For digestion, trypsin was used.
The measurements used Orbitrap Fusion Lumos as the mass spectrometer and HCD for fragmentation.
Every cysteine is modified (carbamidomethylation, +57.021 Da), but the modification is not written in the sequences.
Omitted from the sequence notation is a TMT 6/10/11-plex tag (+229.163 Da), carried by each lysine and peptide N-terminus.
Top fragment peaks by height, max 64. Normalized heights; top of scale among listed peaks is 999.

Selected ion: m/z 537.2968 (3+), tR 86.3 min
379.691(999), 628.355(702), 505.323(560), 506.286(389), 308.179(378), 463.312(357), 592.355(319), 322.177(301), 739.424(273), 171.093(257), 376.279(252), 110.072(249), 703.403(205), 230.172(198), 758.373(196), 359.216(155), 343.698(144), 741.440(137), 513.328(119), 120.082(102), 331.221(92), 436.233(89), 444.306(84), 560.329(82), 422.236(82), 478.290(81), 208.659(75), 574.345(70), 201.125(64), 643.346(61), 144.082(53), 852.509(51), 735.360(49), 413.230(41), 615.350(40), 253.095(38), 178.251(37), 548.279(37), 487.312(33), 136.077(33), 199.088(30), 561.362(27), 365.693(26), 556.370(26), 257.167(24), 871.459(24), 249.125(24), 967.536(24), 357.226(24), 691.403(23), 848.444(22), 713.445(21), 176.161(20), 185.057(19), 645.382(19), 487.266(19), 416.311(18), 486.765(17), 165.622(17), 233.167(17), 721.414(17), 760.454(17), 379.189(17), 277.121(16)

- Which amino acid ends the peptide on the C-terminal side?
  K (lysine).

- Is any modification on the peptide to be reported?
  No, none.

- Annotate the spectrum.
  376.28,y(1)
463.31,y(2)
592.36,y(3)
739.42,y(4)
852.51,y(5)
967.54,y(6)
359.22,b(1)
506.29,b(2)
643.35,b(3)
322.18,b(3)(2+)
758.37,b(4)
379.69,b(4)(2+)
871.46,b(5)
436.23,b(5)(2+)
574.35,y(3)-H2O
721.41,y(4)-H2O
331.22,a(1)
478.29,a(2)
615.35,a(3)
249.13,int FE-CO
253.10,int HD
277.12,int FE
110.07,imm H
120.08,imm F
230.17,tag ion

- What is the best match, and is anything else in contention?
  1. EFHDLFESK, firm, 99%